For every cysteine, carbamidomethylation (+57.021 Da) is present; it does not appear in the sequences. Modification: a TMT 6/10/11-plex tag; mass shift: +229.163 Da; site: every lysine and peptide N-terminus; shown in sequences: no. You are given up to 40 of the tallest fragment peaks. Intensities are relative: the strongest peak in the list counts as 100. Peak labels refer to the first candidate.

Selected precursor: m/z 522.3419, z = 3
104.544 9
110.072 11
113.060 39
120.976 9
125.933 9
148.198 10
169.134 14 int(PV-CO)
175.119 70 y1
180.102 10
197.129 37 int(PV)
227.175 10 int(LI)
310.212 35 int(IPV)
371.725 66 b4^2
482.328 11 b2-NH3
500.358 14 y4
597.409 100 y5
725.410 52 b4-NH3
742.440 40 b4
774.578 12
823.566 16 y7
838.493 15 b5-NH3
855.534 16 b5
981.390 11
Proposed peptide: RIQDLIPVLLR
Confidence: high, 99%
PTMs: only the fixed ones
Elemental formula: C69[13C]4H130N19[15N]O17
Precursor error: +0.7 ppm
Intensity explained: 81%
Bonds covered: 5 of 10
Neutral mass: 1564.004 Da
Order not fixed by the main ion series: R1-D4, V8-L10

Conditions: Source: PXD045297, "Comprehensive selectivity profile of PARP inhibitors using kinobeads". The sample analysed here came from Homo sapiens. Kinobeads competition pull-down with PARP inhibitors (olaparib, talazoparib, niraparib) in a lysate mix of human cell lines and placenta, in a 9-point dose-response with TMT quantification. The aim is to find kinase off-targets of each inhibitor. The proteins had been digested by trypsin.